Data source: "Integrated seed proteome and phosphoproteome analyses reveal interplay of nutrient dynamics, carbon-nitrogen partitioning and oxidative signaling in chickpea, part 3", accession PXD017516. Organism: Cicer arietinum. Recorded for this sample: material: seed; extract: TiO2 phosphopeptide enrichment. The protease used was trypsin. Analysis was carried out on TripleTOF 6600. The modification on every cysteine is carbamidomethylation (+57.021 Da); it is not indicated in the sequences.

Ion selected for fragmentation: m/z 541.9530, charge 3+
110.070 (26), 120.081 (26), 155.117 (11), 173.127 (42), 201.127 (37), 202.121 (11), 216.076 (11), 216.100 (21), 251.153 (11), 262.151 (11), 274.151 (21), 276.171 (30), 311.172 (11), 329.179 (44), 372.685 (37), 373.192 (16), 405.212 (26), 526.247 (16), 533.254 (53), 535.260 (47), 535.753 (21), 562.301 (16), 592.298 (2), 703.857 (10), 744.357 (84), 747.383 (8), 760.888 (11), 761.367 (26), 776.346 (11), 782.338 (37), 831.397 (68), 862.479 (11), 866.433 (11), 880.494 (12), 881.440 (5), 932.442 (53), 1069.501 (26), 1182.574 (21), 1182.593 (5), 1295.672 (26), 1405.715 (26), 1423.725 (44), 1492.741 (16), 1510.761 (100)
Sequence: LSQLLHTSPNQETR
Match confidence: 99%
Modifications: none | Precursor error: -0.3 ppm | Matched intensity: 72% | Bonds covered: 10 of 13 | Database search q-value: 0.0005 | Order not fixed by the main ion series: P9-Q11, T13-R14
Peak labels: 110.07 [imm H]; 173.13 [a2]; 201.13 [b2]; 216.10 [int SQ]; 251.15 [int LH]; 276.17 [y2]; 311.17 [b3-H2O]; 329.18 [b3]; 372.69 [y6++]; 405.21 [y3]; 526.25 [y9-H2O++]; 535.26 [y9++]; 703.86 [y12-NH3++]; 744.36 [y6]; 747.38 [y13-NH3++]; 831.40 [y7]; 862.48 [b8-H2O]; 880.49 [b8]; 932.44 [y8]; 1069.50 [y9]; 1182.59 [y10]; 1295.67 [y11]; 1405.72 [y12-H2O]; 1423.73 [y12]; 1492.74 [y13-H2O]; 1510.76 [y13]